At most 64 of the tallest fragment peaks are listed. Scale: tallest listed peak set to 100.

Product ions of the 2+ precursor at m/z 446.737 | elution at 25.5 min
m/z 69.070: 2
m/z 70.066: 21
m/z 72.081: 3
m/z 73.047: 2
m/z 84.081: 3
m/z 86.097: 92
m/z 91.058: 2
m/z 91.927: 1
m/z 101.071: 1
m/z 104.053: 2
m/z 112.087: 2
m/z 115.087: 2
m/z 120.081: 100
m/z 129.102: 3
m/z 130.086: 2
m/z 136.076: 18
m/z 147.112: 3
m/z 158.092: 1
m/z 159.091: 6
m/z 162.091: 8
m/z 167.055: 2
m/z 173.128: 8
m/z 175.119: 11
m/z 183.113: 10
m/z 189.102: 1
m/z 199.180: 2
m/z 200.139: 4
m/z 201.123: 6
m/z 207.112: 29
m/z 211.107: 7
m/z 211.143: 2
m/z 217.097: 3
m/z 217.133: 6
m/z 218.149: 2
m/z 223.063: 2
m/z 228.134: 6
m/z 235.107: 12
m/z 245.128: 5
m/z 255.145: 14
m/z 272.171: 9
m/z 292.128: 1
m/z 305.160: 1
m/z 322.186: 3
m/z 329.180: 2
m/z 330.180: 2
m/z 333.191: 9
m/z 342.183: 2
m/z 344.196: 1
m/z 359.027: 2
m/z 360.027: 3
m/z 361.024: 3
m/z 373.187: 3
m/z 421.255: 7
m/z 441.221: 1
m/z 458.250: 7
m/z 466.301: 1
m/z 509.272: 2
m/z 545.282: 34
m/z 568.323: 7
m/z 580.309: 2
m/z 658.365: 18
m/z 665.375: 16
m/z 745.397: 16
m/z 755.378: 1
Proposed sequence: FSISWPR (99%)
PTMs: none | Molecular formula: C43H61N11O10 | Theoretical neutral mass: 891.4603 Da | Bonds covered: 6 of 6 | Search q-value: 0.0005 | Organism: Acetivibrio thermocellus
Fragment ions:
70.066 → P immonium
86.097 → L/I immonium
112.087 → R-NH3 immonium
120.081 → F immonium
158.092 → y1-NH3
159.091 → W immonium
173.128 → internal SI-CO
175.119 → y1
183.113 → internal SI-H2O
201.123 → internal SI
207.112 → a2
217.097 → b2-H2O
235.107 → b2
255.145 → y2-NH3
272.171 → y2
330.180 → b3-H2O
441.221 → y3-NH3
458.250 → y3
545.282 → y4
658.365 → y5
745.397 → y6

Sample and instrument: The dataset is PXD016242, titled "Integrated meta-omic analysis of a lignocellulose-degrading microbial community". enzyme=trypsin. The peptide ions were fragmented by HCD; the mass spectrometer was Q Exactive.